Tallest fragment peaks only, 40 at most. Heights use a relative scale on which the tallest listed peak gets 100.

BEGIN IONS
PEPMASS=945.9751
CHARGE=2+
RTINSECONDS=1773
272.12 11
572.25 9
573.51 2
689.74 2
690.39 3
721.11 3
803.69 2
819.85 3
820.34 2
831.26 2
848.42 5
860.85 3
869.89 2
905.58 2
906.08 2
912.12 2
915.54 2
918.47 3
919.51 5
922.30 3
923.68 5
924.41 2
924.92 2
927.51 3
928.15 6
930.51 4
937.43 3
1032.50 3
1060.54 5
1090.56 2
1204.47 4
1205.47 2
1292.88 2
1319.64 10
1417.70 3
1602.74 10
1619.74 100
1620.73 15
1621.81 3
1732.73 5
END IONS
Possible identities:
1. (tmt)-AGVDFEIVNNESDPR - very likely
Mods: a TMT 6/10/11-plex tag on the N-terminus | Elemental formula: C78[13C]4H128N21[15N]O29 | Precursor error: +1.8 ppm | Matched intensity: 69% | Backbone bonds with an ion: 6 of 14 | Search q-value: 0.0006 | Source protein: NADP-dependent malic enzyme (maeB, P76558) | Location: 492-506 | Protein's organism: Escherichia coli
Assignments:
mz,ion
272.12,y2
831.26,y7
930.51,y8
1319.64,y11
572.25,b4
848.42,b6
1060.54,b8
1417.70,b11
1619.74,b13
1602.74,b13-NH3
820.34,a6
1032.50,a8
1620.73,b13 13C

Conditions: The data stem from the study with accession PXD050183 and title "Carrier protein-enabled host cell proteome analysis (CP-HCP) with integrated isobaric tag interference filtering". Derived from Escherichia coli. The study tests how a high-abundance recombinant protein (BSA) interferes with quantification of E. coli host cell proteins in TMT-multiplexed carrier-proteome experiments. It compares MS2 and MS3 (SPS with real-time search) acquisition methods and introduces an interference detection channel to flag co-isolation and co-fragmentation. Conditions of this sample: strain: DH5-alpha; material: cell lysate digest; medium: LB broth. Enzyme used for proteolysis: trypsin. The mass spectrometer used was Orbitrap Fusion, with CID as the fragmentation method. Expect fragment mass errors of up to 0.5 m/z.